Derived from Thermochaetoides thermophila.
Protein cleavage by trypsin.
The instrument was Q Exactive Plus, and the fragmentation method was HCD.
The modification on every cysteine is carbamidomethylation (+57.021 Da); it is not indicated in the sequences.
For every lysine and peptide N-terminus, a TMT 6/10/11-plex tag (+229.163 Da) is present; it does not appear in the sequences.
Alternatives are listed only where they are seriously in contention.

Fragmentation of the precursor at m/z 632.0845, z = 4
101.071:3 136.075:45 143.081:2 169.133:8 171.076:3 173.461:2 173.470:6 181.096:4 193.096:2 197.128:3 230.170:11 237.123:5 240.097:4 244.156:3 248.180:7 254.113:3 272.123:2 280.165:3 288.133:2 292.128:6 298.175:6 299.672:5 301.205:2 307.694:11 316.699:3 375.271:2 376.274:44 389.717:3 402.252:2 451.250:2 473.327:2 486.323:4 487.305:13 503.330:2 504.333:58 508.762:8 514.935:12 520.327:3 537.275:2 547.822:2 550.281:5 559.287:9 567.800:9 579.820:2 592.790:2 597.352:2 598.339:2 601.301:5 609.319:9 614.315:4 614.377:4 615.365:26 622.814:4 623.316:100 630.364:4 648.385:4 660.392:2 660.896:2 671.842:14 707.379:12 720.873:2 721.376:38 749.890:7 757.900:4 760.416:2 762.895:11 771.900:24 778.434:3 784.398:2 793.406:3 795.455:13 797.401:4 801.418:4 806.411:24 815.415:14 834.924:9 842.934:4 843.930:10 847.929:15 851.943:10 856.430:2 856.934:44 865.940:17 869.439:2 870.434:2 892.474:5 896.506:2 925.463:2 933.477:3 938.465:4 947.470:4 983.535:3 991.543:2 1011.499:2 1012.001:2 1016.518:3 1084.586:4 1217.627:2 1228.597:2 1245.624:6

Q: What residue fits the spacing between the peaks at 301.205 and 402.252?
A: The match is threonine (T): gap 101.047, residue mass 101.048.

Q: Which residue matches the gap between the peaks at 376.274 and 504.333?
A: Subtraction gives 128.059, which matches the residue mass of glutamine (Q) (128.059).

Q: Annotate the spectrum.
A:
376.274,y1 +K
504.333,y2 +Q
316.699,y3++ +Q
795.455,y4 +Y
896.506,y5 +T
983.535,y6 +S
1084.586,y7 +T
870.434,y13++
301.205,b1 +A
402.252,b2 +T
630.364,b4 +ID
451.250,b6++ +RD
1016.518,b7 +D
508.762,b7++
559.287,b8++ +T
1245.624,b9 +Q
623.316,b9++
671.842,b10++ +P
721.376,b11++ +V
771.900,b12++ +T
815.415,b13++ +S
865.940,b14++ +T
947.470,b15++ +Y
1011.499,b16++ +Q
486.323,y2-H2O
487.305,y2-NH3
244.156,y2-NH3++
614.377,y3-H2O
615.365,y3-NH3
778.434,y4-NH3
389.717,y4-NH3++
550.281,b8-H2O++
1228.597,b9-NH3
614.315,b9-H2O++
762.895,b12-H2O++
806.411,b13-H2O++
856.934,b14-H2O++
938.465,b15-H2O++
1217.627,a9
169.133,int PV-CO
197.128,int PV
280.165,int PVT-H2O
292.128,int YQ
298.175,int PVT
101.071,imm(Q)
136.075,imm(Y)
230.170,tag ion
1012.001,b16++ isotope

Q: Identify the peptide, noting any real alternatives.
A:
1. ATIDRDDTQPVTSTYQQK (99%)

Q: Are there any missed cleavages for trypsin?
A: Missed cleavage count: 1; located after R5.

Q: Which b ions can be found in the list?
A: b1, b2, b4, b6, b7, b8, b9, b10, b11, b12, b13, b14, b15 and b16.

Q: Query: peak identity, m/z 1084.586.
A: The ion observed at m/z 1084.586 is y7. It represents the last 7 residues (TSTYQQK), charge 1+.

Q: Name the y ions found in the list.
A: y1, y2, y3, y4, y5, y6, y7 and y13.